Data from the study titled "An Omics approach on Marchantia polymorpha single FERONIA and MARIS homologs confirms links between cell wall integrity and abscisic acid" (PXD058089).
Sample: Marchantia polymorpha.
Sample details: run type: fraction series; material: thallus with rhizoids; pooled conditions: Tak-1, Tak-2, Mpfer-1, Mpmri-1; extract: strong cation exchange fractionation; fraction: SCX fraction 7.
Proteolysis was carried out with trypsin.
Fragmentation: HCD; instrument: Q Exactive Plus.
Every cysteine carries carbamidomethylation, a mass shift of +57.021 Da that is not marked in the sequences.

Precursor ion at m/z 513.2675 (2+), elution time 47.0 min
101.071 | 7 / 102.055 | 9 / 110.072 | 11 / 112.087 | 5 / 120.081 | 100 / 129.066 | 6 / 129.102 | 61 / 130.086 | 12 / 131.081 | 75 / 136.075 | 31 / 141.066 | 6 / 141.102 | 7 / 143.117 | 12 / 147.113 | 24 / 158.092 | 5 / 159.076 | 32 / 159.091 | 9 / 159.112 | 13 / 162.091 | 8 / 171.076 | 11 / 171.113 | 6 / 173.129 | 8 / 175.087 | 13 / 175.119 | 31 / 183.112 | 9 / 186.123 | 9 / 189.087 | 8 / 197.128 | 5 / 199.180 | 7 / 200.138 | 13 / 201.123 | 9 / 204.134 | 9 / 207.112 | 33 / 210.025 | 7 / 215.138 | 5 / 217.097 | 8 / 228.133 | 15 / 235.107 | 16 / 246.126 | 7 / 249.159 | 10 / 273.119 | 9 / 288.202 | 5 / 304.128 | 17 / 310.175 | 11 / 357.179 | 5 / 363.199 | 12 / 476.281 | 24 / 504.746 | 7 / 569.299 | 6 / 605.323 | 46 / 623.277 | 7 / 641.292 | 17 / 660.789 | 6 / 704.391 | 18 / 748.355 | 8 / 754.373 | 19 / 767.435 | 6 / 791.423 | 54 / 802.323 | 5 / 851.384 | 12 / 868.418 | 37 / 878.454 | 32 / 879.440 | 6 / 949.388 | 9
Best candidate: FSSVELSTR (0.99)
Theoretical neutral mass: 1024.5189 Da | Error: +1.5 ppm | Cleavages seen: 7 of 8 | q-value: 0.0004 | Residues whose order the peaks leave open: S7-T8
Fragment assignments:
ion	m/z
y1 +R	175.12
y3 +ST	363.20
y4 +L	476.28
y5 +E	605.32
y6 +V	704.39
y7 +S	791.42
y8 +S	878.45
b2 +FS	235.11
y1-NH3	158.09
b2-H2O	217.10
b3-H2O	304.13
a2	207.11
prec-NH3 2+	504.75
Imm-E	102.06
Imm-R-NH3	112.09
Imm-F	120.08